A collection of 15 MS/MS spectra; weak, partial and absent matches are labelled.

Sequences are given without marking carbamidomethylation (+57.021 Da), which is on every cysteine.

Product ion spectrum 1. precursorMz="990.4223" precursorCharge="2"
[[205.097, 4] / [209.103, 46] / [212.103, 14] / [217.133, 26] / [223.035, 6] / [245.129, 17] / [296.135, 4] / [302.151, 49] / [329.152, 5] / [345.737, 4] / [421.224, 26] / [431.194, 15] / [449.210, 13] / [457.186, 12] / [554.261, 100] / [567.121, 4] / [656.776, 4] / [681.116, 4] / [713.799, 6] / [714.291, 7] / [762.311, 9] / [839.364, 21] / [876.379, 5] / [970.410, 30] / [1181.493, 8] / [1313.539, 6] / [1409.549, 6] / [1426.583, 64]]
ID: AHSEKGGGDMPNMNPFGFS
Estimated confidence: 0.99
Precursor mass error: -0.1 ppm | Backbone bonds with an ion: 9 of 18 | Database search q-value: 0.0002 | Taxon: Nitrososphaera viennensis | Stretches of unproven order: A1-H2, E4-G7, G8-D9, P11-N12, F16-S19
Fragment matches:
- y5, 554.261
- y12, 1313.539
- b2, 209.103
- b3, 296.135
- b9, 839.364
- b10, 970.410
- b12, 1181.493
- b13++, 656.776
- b14, 1426.583
- b14++, 713.799
- b15++, 762.311
- b14-NH3, 1409.549
- internal FG, 205.097
- internal PN, 212.103
- internal PF-CO, 217.133
- internal PF, 245.129
- internal PFG, 302.151
- internal PNMN, 457.186

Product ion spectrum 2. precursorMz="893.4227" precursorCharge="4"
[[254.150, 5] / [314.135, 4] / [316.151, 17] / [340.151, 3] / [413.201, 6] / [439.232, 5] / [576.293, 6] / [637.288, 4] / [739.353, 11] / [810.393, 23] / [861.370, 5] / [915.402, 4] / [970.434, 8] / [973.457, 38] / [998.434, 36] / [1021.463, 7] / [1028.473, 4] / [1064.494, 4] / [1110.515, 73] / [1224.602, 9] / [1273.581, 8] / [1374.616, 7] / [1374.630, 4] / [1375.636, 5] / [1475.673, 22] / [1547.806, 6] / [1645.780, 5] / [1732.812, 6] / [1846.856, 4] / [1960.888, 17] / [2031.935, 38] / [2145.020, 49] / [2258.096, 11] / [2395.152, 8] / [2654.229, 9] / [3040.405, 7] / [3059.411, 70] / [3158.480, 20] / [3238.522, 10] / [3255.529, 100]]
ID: TDVPVGGQYSGDHIIANNSGLTTYHYAYCLQR
Estimated confidence: 0.99
Precursor mass error: -0.5 ppm | Backbone bonds with an ion: 20 of 31 | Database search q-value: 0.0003 | Taxon: Nitrososphaera viennensis | Stretches of unproven order: T1-V3, G6-Y9, S10-D12, G20-L21, C29-R32
Fragment matches:
- y4, 576.293
- y5, 739.353
- y6, 810.393
- y7, 973.457
- y8, 1110.515
- y9, 1273.581
- y9++, 637.288
- y10, 1374.630
- y11, 1475.673
- y13, 1645.780
- y14, 1732.812
- y15, 1846.856
- y16, 1960.888
- y17, 2031.935
- y18, 2145.020
- y19, 2258.096
- y20, 2395.152
- y23, 2654.229
- y27, 3059.411
- y28, 3158.480
- y29, 3255.529
- b3, 316.151
- b4, 413.201
- y18-NH3++, 1064.494
- y29-NH3, 3238.522
- internal PVG, 254.150
- internal PVGGQ, 439.232
- y10 iso1, 1375.636

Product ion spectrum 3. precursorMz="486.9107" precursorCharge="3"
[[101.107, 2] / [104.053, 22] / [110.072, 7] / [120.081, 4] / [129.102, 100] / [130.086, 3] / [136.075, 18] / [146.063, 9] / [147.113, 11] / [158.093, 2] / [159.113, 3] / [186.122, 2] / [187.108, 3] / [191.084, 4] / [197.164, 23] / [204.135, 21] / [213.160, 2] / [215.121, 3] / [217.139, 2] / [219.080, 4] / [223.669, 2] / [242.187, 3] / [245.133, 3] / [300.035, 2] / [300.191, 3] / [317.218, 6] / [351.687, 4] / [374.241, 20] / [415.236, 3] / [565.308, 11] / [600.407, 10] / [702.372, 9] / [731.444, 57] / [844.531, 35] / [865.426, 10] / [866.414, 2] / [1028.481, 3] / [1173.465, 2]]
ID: MSVLYYHAYVGR
Estimated confidence: 0.90
Precursor mass error: -1.6 ppm | Backbone bonds with an ion: 5 of 11 | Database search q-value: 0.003 | Taxon: Nitrososphaera viennensis | Stretches of unproven order: M1-S2, V3-L4, A8-R12
Fragment matches:
- y5, 565.308
- y6, 702.372
- y6++, 351.687
- y7, 865.426
- y8, 1028.481
- b2, 219.080
- y1-NH3, 158.093
- a2, 191.084
- internal SVL, 300.191
- Imm-M, 104.053
- Imm-H, 110.072
- Imm-Y, 136.075

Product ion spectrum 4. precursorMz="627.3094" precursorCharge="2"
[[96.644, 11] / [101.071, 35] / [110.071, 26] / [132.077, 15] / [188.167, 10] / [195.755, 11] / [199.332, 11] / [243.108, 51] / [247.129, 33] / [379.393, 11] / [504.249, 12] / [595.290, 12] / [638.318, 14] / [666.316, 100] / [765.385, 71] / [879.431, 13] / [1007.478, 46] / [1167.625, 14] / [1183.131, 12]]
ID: GLHDSGVVNQLD
Estimated confidence: 0.90
Precursor mass error: -0.4 ppm | Backbone bonds with an ion: 4 of 11 | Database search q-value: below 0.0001 | Taxon: Nitrososphaera viennensis | Stretches of unproven order: G1-V7, L11-D12
Fragment matches:
- y2, 247.129
- b7, 666.316
- b8, 765.385
- b9, 879.431
- b10, 1007.478
- b10++, 504.249
- internal NQ, 243.108
- Imm-Q, 101.071
- Imm-H, 110.071

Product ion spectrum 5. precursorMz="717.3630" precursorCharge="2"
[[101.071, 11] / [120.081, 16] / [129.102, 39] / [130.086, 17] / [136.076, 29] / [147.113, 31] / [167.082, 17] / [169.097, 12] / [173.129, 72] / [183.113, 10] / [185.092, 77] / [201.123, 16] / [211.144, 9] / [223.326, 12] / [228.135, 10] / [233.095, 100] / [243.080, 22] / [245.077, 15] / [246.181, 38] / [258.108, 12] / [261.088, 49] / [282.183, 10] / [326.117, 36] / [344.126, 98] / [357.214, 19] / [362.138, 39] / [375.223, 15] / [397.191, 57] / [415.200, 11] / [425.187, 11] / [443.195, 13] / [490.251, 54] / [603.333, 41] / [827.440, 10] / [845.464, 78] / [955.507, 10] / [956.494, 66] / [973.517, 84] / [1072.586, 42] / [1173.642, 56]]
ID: EMTVQELIDEVK
Estimated confidence: 0.99
Precursor mass error: -0.3 ppm | Backbone bonds with an ion: 9 of 11 | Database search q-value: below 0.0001 | Taxon: Nitrososphaera viennensis | Stretches of unproven order: E1-M2, E6-L7
Fragment matches:
- y1, 147.113
- y2, 246.181
- y3, 375.223
- y4, 490.251
- y5, 603.333
- y7, 845.464
- y8, 973.517
- y9, 1072.586
- y10, 1173.642
- b2, 261.088
- b3, 362.138
- y1-H2O, 129.102
- y1-NH3, 130.086
- y3-H2O, 357.214
- y7-H2O, 827.440
- y8-H2O, 955.507
- y8-NH3, 956.494
- b2-H2O, 243.080
- b3-H2O, 344.126
- b4-H2O, 443.195
- a2, 233.095
- internal TV-CO, 173.129
- internal TV-H2O, 183.113
- internal TV, 201.123
- internal VQ, 228.135
- internal DE, 245.077
- internal QE, 258.108
- Imm-Q, 101.071

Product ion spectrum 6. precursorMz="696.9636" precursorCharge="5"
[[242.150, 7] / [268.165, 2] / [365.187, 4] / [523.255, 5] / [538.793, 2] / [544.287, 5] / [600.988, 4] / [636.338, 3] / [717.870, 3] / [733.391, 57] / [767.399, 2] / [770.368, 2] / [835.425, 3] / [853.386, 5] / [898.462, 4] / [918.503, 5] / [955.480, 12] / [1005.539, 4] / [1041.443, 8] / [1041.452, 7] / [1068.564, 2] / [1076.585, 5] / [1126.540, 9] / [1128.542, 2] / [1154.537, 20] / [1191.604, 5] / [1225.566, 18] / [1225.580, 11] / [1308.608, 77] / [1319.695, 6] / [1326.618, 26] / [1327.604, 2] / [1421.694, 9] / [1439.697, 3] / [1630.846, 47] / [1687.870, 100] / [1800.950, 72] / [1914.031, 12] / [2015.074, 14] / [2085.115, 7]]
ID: AGIPTSLAMHDMGLATIIGPVDKDASGKPLSASMK
Estimated confidence: 0.99
Precursor mass error: -0.3 ppm | Backbone bonds with an ion: 19 of 34 | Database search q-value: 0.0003 | Taxon: Nitrososphaera viennensis | Stretches of unproven order: A1-I3, P4-M12, G13-A15, G27-K28, S31-A32, M34-K35
Fragment matches:
- y3, 365.187
- y5, 523.255
- y6, 636.338
- y7, 733.391
- y9, 918.503
- y10, 1005.539
- y11, 1076.585
- y11++, 538.793
- y12, 1191.604
- y13, 1319.695
- y14++, 717.870
- y15++, 767.399
- y16, 1630.846
- y16+++, 544.287
- y17, 1687.870
- y18, 1800.950
- y18+++, 600.988
- y19, 1914.031
- y20, 2015.074
- b3, 242.150
- b12, 1225.566
- b33+++, 1068.564
- y17-H2O++, 835.425
- internal GIP, 268.165

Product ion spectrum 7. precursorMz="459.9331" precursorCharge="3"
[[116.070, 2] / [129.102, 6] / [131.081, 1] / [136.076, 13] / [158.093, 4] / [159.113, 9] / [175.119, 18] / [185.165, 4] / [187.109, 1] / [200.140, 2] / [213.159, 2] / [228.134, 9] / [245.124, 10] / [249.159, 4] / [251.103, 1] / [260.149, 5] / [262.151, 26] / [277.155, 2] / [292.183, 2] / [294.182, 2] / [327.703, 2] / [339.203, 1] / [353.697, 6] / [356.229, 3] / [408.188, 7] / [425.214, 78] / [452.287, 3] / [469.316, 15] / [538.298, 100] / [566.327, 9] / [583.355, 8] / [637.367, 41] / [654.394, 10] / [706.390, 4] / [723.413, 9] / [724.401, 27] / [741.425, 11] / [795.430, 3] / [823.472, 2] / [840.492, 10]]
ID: KLNINASVLYSR
Estimated confidence: 0.99
Precursor mass error: -0.1 ppm | Backbone bonds with an ion: 9 of 11 | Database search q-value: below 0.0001 | Taxon: Nitrososphaera viennensis | Stretches of unproven order: K1-N3
Fragment matches:
- y1, 175.119
- y2, 262.151
- y3, 425.214
- y4, 538.298
- y5, 637.367
- y6, 724.401
- y7, 795.430
- b3, 356.229
- b4, 469.316
- b5, 583.355
- b5++, 292.183
- b6, 654.394
- b6++, 327.703
- b7, 741.425
- b8, 840.492
- y1-NH3, 158.093
- y2-NH3, 245.124
- y3-NH3, 408.188
- y6-H2O, 706.390
- y6-H2O++, 353.697
- b3-NH3, 339.203
- b4-NH3, 452.287
- b5-NH3, 566.327
- b7-H2O, 723.413
- b8-NH3, 823.472
- internal SV-CO, 159.113
- internal VL-CO, 185.165
- internal SV, 187.109
- internal LN-CO, 200.140
- internal VL, 213.159
- internal LN, 228.134
- internal LY-CO, 249.159
- internal YS, 251.103
- internal LY, 277.155
- Imm-Y, 136.076

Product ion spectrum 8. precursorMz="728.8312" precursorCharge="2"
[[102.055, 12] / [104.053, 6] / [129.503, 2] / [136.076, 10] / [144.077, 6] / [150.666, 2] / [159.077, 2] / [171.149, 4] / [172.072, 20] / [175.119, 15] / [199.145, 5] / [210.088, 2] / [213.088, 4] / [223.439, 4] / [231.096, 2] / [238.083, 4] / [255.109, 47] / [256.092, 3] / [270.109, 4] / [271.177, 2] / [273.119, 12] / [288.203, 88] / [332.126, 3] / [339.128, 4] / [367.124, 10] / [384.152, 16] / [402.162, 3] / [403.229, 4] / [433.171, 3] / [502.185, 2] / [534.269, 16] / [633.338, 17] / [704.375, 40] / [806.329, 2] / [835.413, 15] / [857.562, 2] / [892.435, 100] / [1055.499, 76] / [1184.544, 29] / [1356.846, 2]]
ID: NGTEYGMAVMDIR
Estimated confidence: 0.99
Precursor mass error: -0.5 ppm | Backbone bonds with an ion: 11 of 12 | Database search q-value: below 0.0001 | Taxon: Nitrososphaera viennensis | Stretches of unproven order: N1-G2
Fragment matches:
- y1, 175.119
- y2, 288.203
- y3, 403.229
- y4, 534.269
- y5, 633.338
- y6, 704.375
- y7, 835.413
- y8, 892.435
- y9, 1055.499
- y10, 1184.544
- b2, 172.072
- b3, 273.119
- b4, 402.162
- y2-NH3, 271.177
- b3-H2O, 255.109
- b3-NH3, 256.092
- b4-H2O, 384.152
- a2, 144.077
- internal GT, 159.077
- internal TE-H2O, 213.088
- internal TE, 231.096
- Imm-E, 102.055
- Imm-M, 104.053
- Imm-Y, 136.076

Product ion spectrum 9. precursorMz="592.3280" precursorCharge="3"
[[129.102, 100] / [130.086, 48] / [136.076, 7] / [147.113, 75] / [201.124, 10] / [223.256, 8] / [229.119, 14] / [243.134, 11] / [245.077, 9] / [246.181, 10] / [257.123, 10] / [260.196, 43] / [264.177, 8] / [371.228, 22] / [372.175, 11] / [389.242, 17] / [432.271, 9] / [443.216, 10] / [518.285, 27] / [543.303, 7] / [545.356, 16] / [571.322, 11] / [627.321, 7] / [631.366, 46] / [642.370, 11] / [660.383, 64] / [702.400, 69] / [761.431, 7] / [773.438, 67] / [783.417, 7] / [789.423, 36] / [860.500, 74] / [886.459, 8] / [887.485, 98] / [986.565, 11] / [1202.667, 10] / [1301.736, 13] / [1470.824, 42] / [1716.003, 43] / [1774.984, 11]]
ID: RFKLDEVNAALEELK
Estimated confidence: 0.99
Precursor mass error: -0.2 ppm | Backbone bonds with an ion: 12 of 14 | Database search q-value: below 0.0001 | Taxon: Nitrososphaera viennensis | Stretches of unproven order: R1-K3
Fragment matches:
- y1, 147.113
- y2, 260.196
- y3, 389.242
- y4, 518.285
- y5, 631.366
- y6, 702.400
- y7, 773.438
- y8, 887.485
- y9, 986.565
- b3, 432.271
- b4, 545.356
- b5, 660.383
- b6, 789.423
- y1-H2O, 129.102
- y1-NH3, 130.086
- y3-H2O, 371.228
- b4-H2O++, 264.177
- b5-H2O, 642.370
- a6, 761.431
- internal LD-CO, 201.124
- internal LD, 229.119
- internal LE, 243.134
- internal DE, 245.077
- internal NAA, 257.123
- internal LEE, 372.175
- internal ALEE, 443.216

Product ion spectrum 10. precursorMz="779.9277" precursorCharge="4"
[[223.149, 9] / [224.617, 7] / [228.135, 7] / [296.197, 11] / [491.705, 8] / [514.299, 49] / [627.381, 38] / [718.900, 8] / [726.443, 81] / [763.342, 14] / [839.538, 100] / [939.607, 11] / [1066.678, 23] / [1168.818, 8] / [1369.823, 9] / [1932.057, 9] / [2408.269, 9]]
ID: ISIPEAERQALDIDDGDLVQVIVIPIER
Estimated confidence: 0.60
Fragment matches:
- y4, 514.299
- y5, 627.381
- y6, 726.443
- y7, 839.538
- y9, 1066.678
- b13++, 718.900
- b3-H2O, 296.197
- internal VQ, 228.135

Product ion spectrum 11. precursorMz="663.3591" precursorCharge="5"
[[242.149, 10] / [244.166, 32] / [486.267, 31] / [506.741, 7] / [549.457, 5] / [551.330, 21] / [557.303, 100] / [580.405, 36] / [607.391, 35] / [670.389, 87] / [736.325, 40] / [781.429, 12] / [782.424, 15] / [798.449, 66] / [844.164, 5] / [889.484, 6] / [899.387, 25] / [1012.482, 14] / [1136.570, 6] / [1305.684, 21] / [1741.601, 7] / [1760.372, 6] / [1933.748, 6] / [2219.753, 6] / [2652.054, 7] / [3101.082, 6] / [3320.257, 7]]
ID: DGPHDTIYIGKKPLMAYVTSTLIQLANQPK
Estimated confidence: 0.90
Precursor mass error: +0.1 ppm | Backbone bonds with an ion: 9 of 29 | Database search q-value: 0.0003 | Taxon: Nitrososphaera viennensis | Stretches of unproven order: D1-I7, G10-L14, M15-I23, N27-Q28, P29-K30
Fragment matches:
- y2, 244.166
- y4, 486.267
- y5, 557.303
- y6, 670.389
- y7, 798.449
- y16++, 889.484
- b7, 736.325
- b8, 899.387
- b9, 1012.482
- b9++, 506.741
- y7-NH3, 781.429
- b21-NH3++, 1136.570
- internal IQ, 242.149

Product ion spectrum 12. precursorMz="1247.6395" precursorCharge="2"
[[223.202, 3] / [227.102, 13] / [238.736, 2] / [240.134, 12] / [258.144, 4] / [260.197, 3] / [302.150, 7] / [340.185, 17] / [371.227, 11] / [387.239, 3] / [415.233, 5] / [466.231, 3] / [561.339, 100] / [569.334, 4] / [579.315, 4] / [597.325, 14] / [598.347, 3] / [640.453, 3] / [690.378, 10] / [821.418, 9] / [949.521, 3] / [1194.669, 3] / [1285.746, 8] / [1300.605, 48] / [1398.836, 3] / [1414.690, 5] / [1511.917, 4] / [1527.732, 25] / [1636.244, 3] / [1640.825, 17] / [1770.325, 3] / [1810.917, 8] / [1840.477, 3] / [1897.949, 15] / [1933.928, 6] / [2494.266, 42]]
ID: EKPEISGLINIGCYVMEPGFLK
Estimated confidence: 0.90
Precursor mass error: -0.1 ppm | Backbone bonds with an ion: 10 of 21 | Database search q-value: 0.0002 | Taxon: Nitrososphaera viennensis | Stretches of unproven order: E1-K2, P3-I5, G7-L8, N10-I11, G12-V15, P18-F20, L21-K22
Fragment matches:
- y2, 260.197
- y5, 561.339
- y6, 690.378
- y7, 821.418
- y11, 1300.605
- y13, 1527.732
- y14, 1640.825
- y16, 1810.917
- y17, 1897.949
- b2, 258.144
- b5, 597.325
- b11, 1194.669
- b17, 1933.928
- b2-H2O, 240.134
- b4-H2O, 466.231
- b5-H2O, 579.315
- precursor, 2494.266
- internal PE, 227.102
- internal PGF, 302.150
- internal PEI, 340.185
- internal ISGL, 371.227
- internal PGFL, 415.233

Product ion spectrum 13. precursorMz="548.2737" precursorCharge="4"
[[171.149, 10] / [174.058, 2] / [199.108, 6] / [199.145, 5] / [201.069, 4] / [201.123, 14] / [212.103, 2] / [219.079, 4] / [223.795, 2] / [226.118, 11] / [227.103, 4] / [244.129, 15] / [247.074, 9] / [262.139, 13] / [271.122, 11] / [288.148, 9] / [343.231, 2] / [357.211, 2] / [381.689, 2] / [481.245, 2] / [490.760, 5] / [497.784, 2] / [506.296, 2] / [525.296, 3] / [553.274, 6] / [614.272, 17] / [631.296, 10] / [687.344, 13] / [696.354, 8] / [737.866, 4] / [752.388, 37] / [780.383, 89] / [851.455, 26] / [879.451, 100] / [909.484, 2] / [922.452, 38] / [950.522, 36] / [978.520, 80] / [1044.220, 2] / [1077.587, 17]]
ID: MDIDKITKGEHPEFSTVDK
Estimated confidence: 0.90
Precursor mass error: -0.8 ppm | Backbone bonds with an ion: 6 of 18 | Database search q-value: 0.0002 | Taxon: Nitrososphaera viennensis | Stretches of unproven order: M1-D2, I3-I6, K8-H11, P12-E13, F14-V17, D18-K19
Fragment matches:
- y2, 262.139
- y6, 696.354
- y8, 922.452
- y12++, 687.344
- y13++, 737.866
- b2, 247.074
- y2-H2O, 244.129
- a2, 219.079

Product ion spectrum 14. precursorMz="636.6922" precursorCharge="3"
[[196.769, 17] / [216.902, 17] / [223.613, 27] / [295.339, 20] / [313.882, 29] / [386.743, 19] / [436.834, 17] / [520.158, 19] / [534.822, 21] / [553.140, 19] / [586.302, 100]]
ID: AALETKEPGLAKIPPMNK
Estimated confidence: 0.60
Fragment matches:
- y5, 586.302
- y10++, 534.822

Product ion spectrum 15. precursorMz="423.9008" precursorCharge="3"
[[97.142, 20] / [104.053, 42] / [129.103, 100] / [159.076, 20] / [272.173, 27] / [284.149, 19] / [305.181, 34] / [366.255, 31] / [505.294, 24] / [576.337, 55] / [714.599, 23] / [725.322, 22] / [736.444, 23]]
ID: KYASMLASLSAK
Estimated confidence: 0.90
Precursor mass error: +0.6 ppm | Backbone bonds with an ion: 3 of 11 | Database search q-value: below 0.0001 | Taxon: Nitrososphaera viennensis | Stretches of unproven order: K1-L6, S8-L9, S10-K12
Fragment matches:
- y3, 305.181
- y5, 505.294
- y6, 576.337
- y1-H2O, 129.103
- Imm-M, 104.053

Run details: The sample under study is from Nitrososphaera viennensis EN76. Digested with trypsin. What were the spectra measured on? Q Exactive Plus. The software merged each recognised isotope cluster into one peak at charge 1.